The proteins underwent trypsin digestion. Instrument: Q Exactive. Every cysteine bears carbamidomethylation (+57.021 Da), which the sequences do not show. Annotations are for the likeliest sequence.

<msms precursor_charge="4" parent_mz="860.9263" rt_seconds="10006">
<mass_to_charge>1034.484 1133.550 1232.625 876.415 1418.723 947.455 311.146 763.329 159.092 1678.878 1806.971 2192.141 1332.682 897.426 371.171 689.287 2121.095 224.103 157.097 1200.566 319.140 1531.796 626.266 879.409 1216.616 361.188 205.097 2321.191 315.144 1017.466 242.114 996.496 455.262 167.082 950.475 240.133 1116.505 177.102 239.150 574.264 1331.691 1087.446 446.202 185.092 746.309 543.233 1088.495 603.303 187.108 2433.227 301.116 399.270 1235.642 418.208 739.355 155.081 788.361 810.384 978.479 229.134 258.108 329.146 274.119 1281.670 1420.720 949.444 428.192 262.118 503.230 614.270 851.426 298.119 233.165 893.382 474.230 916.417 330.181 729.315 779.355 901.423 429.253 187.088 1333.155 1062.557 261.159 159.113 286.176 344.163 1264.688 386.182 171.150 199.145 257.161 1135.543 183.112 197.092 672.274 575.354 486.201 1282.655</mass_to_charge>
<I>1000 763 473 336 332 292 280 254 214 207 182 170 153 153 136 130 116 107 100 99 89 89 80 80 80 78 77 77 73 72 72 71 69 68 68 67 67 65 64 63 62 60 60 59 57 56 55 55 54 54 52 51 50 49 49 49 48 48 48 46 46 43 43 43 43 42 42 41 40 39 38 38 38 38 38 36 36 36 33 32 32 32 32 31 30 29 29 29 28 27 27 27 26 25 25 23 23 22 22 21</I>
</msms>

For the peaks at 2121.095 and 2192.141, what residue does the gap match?
It works out to 71.046, which fits alanine (A) (residue mass 71.037).

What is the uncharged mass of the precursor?
3439.676 Da. Working: subtract the proton mass 1.00728 from the m/z, then multiply by 4.

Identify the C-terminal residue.
H, histidine.

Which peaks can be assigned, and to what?
y2 (319.14); y3++ (224.10); y4 (603.30); y5 (763.33); y6 (876.42); y7 (947.46); y7++ (474.23); y8 (1034.48); y9 (1133.55); y10 (1232.63); y11 (1331.69); y12 (1418.72); y13 (1531.80); y14 (1678.88); y15 (1806.97); y17 (2121.10); y18 (2192.14); y19 (2321.19); b2 (205.10); b5 (446.20); b9 (893.38); y5-NH3 (746.31); y8-NH3 (1017.47); y20-NH3++ (1216.62); b2-H2O (187.09); b4-H2O (371.17); b5-H2O (428.19); a2 (177.10); a5 (418.21); GP internal (155.08); PS-CO internal (157.10); SV-CO internal (159.11); PS-H2O internal (167.08); VV-CO internal (171.15); PS internal (185.09); SV internal (187.11); VV internal (199.15); FL-CO internal (233.17); GPS internal (242.11); QK internal (257.16); QE internal (258.11); FL internal (261.16); FN internal (262.12); SVV internal (286.18); NAD internal (301.12); WQ internal (315.14); QEA internal (329.15); AWQ internal (386.18); PSGFNA internal (574.26); immonium W (159.09)

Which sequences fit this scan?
{"FGPSGFNADVQEAWQKFLSVVVSALCRQYH": "99%"}

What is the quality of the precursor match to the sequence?
The m/z calculates to 860.9266, so the error is -0.3 ppm.

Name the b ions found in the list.
b2, b5 and b9.